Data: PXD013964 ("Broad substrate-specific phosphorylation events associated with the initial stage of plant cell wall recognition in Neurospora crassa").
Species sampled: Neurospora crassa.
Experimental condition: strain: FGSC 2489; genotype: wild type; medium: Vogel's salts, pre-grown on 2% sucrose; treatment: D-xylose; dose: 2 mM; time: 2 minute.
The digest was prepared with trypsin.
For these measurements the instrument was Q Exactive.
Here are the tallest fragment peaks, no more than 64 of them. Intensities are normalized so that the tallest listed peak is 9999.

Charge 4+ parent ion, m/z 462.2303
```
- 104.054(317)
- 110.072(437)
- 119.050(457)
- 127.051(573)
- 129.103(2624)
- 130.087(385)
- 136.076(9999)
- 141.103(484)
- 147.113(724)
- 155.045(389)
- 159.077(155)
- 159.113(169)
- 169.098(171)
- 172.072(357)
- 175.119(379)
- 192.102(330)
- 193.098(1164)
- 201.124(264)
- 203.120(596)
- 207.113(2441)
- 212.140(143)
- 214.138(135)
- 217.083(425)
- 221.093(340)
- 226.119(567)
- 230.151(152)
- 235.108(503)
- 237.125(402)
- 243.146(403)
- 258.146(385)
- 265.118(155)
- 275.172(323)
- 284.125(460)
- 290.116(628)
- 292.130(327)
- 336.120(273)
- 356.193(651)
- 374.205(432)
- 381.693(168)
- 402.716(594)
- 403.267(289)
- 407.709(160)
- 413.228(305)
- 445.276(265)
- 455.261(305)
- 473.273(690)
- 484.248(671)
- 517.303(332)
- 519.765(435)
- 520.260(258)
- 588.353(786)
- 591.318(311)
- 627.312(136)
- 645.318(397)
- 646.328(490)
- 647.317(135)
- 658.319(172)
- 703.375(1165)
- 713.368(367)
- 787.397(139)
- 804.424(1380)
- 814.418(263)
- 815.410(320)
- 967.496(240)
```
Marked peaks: y1 (147.11); y2 (275.17); y3 (403.27); y5 (588.35); y6 (703.38); y7 (804.42); y7(2+) (402.72); y8 (967.50); y8(2+) (484.25); y9(2+) (519.77); b2 (230.15); b4 (374.21); b5 (473.27); b7 (645.32); y1-H2O (129.10); y1-NH3 (130.09); y2-NH3 (258.15); y7-NH3 (787.40); b2-H2O (212.14); b4-H2O (356.19); b5-H2O (455.26); b7-H2O (627.31); a5 (445.28); internal-TG (159.08); internal-GY-CO (193.10); internal-YA-CO (207.11); internal-TD (217.08); internal-GY (221.09); internal-YA (235.11); internal-YT-CO (237.13); internal-NK (243.15); internal-YT (265.12); internal-GYA (292.13); internal-DGY (336.12); Y immonium (136.08)
Putative peptide: KTGSVDGYAYTDANKQK (confidence 0.99)
PTMs: none; Formula: C79H124N22O29; Precursor mass error: +0.9 ppm; Backbone bonds with an ion: 12 of 16; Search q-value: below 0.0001; From protein: Cytochrome c (cyc-1, P00048); Organism: Neurospora crassa; Residues the ladder does not order: K1-T2, G3-S4, D6-G7, A13-N14